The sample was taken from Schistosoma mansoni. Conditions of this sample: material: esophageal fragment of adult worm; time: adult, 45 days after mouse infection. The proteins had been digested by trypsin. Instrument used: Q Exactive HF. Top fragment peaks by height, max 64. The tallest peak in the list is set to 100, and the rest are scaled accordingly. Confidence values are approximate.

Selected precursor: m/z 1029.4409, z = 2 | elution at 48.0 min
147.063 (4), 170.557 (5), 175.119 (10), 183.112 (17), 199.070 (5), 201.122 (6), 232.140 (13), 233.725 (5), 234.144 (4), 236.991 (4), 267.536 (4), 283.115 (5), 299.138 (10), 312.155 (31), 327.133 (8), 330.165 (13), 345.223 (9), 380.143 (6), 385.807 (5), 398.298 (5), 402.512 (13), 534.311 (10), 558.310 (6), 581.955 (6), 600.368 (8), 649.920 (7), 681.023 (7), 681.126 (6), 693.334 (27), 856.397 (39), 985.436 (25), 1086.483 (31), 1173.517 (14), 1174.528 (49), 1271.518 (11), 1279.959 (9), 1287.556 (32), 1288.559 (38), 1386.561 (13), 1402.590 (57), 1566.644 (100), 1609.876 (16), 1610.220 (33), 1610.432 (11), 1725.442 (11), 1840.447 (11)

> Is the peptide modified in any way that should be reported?
Affirmative: carbamidomethylation on C12.

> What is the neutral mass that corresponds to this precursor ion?
2056.867 Da, calculated as (m/z − 1.00728) × 2.

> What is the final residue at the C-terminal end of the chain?
R (arginine).

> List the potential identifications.
LSEYYDNSTEYC[Carbamidomethyl]STLGR
Conf.: very high, 99%

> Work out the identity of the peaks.
y12 at 1402.590, y7 at 856.397, y11 isotope at 1288.559, y11 at 1287.556, b3-18 at 312.155, y9 at 1086.483, y6 at 693.334, y8 at 985.436, b2-18 at 183.112, y10 at 1173.517, b3 at 330.165, y2 at 232.140, y1 at 175.119, int. YY-28 at 299.138, y3 at 345.223, int. YY at 327.133, int. SEY at 380.143, b2 at 201.122

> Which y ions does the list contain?
y1, y2, y3, y6, y7, y8, y9, y10, y11 and y12.

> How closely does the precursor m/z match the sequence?
Using the theoretical m/z of 1029.4415, one obtains an error of -0.6 ppm.

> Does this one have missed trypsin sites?
There are none.